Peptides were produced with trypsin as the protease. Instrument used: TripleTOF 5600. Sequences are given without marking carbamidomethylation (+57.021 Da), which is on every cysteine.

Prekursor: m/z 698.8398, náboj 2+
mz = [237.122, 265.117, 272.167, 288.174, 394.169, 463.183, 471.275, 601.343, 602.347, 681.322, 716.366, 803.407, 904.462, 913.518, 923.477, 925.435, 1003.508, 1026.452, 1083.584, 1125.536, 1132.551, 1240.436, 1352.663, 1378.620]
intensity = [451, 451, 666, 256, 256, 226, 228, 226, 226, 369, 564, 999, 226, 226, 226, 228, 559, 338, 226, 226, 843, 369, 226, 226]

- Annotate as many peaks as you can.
  272.167: y2+ +PR, 601.343: y5+ +MVV, 716.366: y6+ +D, 803.407: y7+ +S, 1003.508: y9+ +SL, 1132.551: y10+ +E, 265.117: b2+ +TY, 394.169: b3+ +E, 681.322: b6+ +SLS, 1026.452: b9+ +DMV, 1125.536: b10+ +V, 463.183: b4-H2O+, 237.122: a2+

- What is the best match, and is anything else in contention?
  TYESLSDMVVPR, probability 99%

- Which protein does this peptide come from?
  V-type proton ATPase subunit C 2 (Atp6v1c2, Q99L60), residues 199 to 210.

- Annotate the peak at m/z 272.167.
  The identity of the m/z 272.167 peak is y2+: the last 2 residues (PR), charge 1+.

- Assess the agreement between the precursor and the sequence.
  The expected m/z is 698.8425, making the error -3.8 ppm.